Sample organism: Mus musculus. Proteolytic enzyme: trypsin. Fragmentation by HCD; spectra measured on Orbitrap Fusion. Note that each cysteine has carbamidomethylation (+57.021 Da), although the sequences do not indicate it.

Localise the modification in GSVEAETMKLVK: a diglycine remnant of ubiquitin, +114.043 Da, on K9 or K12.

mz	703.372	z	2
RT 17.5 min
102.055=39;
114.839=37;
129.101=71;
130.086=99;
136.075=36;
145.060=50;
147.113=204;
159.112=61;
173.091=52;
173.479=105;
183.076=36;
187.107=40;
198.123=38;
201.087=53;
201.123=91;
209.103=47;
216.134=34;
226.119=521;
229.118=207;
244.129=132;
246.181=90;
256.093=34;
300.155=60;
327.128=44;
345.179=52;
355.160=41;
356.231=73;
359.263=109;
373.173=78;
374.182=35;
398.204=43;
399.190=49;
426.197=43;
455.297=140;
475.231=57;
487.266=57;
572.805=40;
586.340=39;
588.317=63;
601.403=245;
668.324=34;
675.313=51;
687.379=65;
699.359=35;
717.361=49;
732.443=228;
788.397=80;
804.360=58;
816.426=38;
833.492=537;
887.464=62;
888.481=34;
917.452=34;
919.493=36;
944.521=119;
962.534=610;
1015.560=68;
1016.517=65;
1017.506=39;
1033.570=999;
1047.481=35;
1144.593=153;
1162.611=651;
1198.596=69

The modification resides on K9; written in full, GSVEAETMK(+114.04)LVK. It is K9, and not K12, that fits y1 at 147.113, y2 at 246.181 and y3 at 359.263.

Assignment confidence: confident
Ion assignments:
1033.57 → y8
1162.61 → y9
962.53 → y7
833.49 → y6
226.12 → b3-H2O
601.40 → y4
732.44 → y5
229.12 → internal VE
147.11 → y1
1144.59 → y9-H2O
455.30 → internal K(+114.04)LV
244.13 → b3
944.52 → y7-H2O
359.26 → y3
130.09 → y1-NH3
201.12 → internal VE-CO
246.18 → y2
373.17 → b4
356.23 → internal K(+114.04)L
129.10 → y1-H2O
1015.56 → y8-H2O
588.32 → internal TMK(+114.04)L
159.11 → internal SV-CO
300.16 → internal VEA
475.23 → internal TMK(+114.04)
487.27 → internal MK(+114.04)L
201.09 → internal EA
173.09 → internal EA-CO
345.18 → a4
145.06 → b2
426.20 → b5-H2O
355.16 → b4-H2O
187.11 → internal SV
572.81 → y9-H2O++
102.06 → E immonium
586.34 → internal MK(+114.04)LV
183.08 → internal EA-H2O
1047.48 → b9
374.18 → internal MK(+114.04)
216.13 → a3